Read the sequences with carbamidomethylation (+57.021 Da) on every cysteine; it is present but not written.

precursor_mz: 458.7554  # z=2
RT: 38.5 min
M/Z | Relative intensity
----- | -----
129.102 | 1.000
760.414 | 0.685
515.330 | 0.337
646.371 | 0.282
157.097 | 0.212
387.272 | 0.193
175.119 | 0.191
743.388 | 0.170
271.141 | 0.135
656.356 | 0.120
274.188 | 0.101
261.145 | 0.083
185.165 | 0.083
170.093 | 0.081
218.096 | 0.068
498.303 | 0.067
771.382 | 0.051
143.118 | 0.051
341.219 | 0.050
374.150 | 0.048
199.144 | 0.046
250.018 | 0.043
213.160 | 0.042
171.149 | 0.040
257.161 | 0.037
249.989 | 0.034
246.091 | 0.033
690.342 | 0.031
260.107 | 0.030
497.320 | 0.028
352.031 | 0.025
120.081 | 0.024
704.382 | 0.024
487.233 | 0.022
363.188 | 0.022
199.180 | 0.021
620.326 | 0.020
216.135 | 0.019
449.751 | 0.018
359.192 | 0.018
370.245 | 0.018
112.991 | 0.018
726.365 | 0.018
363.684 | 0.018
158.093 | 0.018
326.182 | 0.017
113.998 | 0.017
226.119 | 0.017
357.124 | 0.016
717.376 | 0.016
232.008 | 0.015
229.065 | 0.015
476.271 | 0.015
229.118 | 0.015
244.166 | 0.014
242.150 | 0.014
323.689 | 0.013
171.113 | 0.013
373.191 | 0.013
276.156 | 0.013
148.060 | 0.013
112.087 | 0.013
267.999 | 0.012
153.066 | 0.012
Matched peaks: 175.119 y1 +R | 274.188 y2 +V | 387.272 y3 +I | 515.330 y4 +Q | 646.371 y5 +M | 323.689 y5 2+ | 760.414 y6 +N | 157.097 b2 +GV | 271.141 b3 +N | 158.093 y1-NH3 | 257.161 y2-NH3 | 370.245 y3-NH3 | 497.320 y4-H2O | 498.303 y4-NH3 | 743.388 y6-NH3 | 129.102 a2 | 449.751 parent-H2O 2+ | 185.165 int(IV-CO) | 213.160 int(IV) | 218.096 int(NM-CO) | 242.150 int(QI) | 246.091 int(NM) | 260.107 int(MQ) | 341.219 int(QIV) | 373.191 int(MQI) | 374.150 int(NMQ) | 487.233 int(NMQI) | 112.087 immonium R-NH3
Call: GVNMQIVR
Estimated confidence: 99%
Other contenders: none
Formula: C38H69N13O11S
Protein: Glycinin G2 (GY2, P04405)
Protein positions: 231-238
Species: Glycine max
Observed mass: 915.496 Da
Cleavage: one end was not made by the enzyme
Residues the ladder does not order: G1-V2

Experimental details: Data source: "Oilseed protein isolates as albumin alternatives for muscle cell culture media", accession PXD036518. Recorded for this sample: organism: Glycine max; material: soybean protein isolate; extract: alkaline extraction, acid precipitation, soluble at pH 7.2, ultrafiltration 3 kDa. For digestion, trypsin was used. Note that the data were acquired on Orbitrap Exploris 480 with HCD fragmentation.